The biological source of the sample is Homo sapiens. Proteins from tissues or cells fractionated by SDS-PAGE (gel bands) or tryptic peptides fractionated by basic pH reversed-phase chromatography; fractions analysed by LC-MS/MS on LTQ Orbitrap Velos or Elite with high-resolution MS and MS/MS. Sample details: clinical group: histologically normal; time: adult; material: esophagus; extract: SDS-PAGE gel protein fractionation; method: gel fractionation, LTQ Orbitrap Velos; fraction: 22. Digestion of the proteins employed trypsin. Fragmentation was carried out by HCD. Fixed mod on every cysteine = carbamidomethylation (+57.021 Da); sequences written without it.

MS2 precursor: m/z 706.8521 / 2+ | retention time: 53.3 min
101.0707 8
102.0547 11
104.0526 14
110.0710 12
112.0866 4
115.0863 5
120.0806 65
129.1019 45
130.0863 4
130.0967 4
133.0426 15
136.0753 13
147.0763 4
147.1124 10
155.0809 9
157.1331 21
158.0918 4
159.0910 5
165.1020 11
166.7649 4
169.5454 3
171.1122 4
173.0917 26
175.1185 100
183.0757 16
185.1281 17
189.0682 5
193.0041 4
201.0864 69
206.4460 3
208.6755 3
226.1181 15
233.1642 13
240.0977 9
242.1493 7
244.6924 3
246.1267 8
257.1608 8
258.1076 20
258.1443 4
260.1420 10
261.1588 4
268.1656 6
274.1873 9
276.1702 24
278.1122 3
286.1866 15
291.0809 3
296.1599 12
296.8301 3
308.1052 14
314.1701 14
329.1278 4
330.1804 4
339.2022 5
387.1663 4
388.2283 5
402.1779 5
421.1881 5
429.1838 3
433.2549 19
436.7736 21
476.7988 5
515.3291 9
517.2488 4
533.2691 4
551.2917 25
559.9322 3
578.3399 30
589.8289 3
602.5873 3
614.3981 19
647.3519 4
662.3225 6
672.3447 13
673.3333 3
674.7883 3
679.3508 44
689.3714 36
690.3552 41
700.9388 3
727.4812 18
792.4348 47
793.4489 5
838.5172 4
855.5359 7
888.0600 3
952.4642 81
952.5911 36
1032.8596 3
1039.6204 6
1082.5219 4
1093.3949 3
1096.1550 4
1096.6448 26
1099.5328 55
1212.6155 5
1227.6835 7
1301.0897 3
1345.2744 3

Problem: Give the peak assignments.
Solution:
ion	m/z
y1 +R	175.1185
y2 +V	274.1873
y3 +N	388.2283
y4 +Y	551.2917
y5 +Q	679.3508
y6 +I	792.4348
y7 +C	952.4642
y8 +F	1099.5328
y9 +L	1212.6155
b2 +EA	201.0864
b3 +L	314.1701
y1-NH3	158.0918
y2-NH3	257.1608
y5-NH3	662.3225
b2-H2O	183.0757
b3-H2O	296.1599
a1	102.0547
a2	173.0917
int. AL-CO	157.1331
int. AL	185.1281
int. LF-CO	233.1642
int. IQ	242.1493
int. LF	261.1588
int. YN	278.1122
int. FC	308.1052
int. CIQ	402.1779
int. LFC	421.1881
immonium Q	101.0707
immonium R-NH3	112.0866
immonium F	120.0806
immonium C(cam)	133.0426
immonium Y	136.0753

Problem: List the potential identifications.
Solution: EALFCIQYNVR [near certain, 99%]

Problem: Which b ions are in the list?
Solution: b2 and b3.

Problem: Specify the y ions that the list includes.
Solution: y1, y2, y3, y4, y5, y6, y7, y8 and y9.

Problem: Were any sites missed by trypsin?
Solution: None.

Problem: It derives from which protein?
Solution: Myosin-8 (MYH8, P13535), residues 812 to 822.